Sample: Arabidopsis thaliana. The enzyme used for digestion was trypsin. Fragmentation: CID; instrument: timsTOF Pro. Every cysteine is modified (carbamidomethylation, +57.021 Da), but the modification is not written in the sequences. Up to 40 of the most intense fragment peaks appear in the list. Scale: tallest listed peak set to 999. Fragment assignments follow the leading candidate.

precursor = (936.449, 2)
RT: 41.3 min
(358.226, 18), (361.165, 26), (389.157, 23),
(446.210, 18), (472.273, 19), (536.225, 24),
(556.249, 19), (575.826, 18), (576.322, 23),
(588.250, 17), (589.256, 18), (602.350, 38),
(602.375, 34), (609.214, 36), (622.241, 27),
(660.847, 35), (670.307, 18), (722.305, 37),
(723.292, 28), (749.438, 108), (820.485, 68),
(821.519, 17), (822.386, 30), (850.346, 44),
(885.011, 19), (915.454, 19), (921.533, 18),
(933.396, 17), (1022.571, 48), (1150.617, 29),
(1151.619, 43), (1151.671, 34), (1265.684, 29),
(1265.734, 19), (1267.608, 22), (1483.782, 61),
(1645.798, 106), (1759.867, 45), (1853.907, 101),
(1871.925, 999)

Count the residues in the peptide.
A total of 17 residues.

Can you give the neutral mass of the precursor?
1870.883 Da, which is the difference m/z − 1.00728 multiplied by 2.

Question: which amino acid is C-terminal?
Arginine (R)

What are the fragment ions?
y6 749.438; y7 820.485; y14 1483.782; y9 1022.571; b8 850.346; y5 602.350; y15 2+ 822.386; y11 1150.617; y12 1265.684; b4 536.225; b3 389.157; y11 2+ 575.826; b5-H2O 589.256; y8 921.533; b9-H2O 933.396

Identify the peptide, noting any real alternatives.
IDCFADGATTAFGEKLR (99%)

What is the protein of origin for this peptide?
Nucleolar protein 56 (AT9943_LOCUS4049, A0A7G2E185), residues 1473 to 1489 (other genes whose proteins hold it: 1).

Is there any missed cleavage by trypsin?
The count is 1, after K15.